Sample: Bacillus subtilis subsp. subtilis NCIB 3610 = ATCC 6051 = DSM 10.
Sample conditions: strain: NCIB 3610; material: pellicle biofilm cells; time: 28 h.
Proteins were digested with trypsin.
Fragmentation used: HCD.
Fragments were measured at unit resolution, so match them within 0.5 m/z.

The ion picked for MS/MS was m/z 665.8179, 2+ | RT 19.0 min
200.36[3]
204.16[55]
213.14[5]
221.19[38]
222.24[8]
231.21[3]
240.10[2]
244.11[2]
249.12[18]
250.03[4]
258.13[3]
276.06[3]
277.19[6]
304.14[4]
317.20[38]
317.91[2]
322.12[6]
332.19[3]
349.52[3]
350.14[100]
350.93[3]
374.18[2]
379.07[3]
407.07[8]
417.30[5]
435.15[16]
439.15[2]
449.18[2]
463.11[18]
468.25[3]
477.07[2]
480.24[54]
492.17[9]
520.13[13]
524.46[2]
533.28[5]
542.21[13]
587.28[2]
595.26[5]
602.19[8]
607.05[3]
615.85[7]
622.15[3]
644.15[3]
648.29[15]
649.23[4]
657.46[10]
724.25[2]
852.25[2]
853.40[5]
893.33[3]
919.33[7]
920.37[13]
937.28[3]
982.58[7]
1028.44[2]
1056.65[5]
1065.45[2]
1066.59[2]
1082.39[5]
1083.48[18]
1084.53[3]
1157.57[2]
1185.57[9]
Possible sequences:
1) TFTEQREYEK	0.99
Modifications: none | Mass error: +0.9 ppm | Matched intensity: 32% | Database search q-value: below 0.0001 | Source protein: Putative carbonic anhydrase YtiB (ytiB, O34872) | Organism: Bacillus subtilis
What each peak is:
| m/z | ion |
|---|---|
| 221.19 | a2 |
| 231.21 | b2-H2O |
| 249.12 | b2 |
| 258.13 | y2-H2O |
| 276.06 | y2 |
| 322.12 | a3 |
| 332.19 | b3-H2O |
| 350.14 | b3 |
| 439.15 | y3 |
| 542.21 | y8^2+ |
| 724.25 | y5 |
| 1065.45 | y8-NH3 |
| 1082.39 | y8 |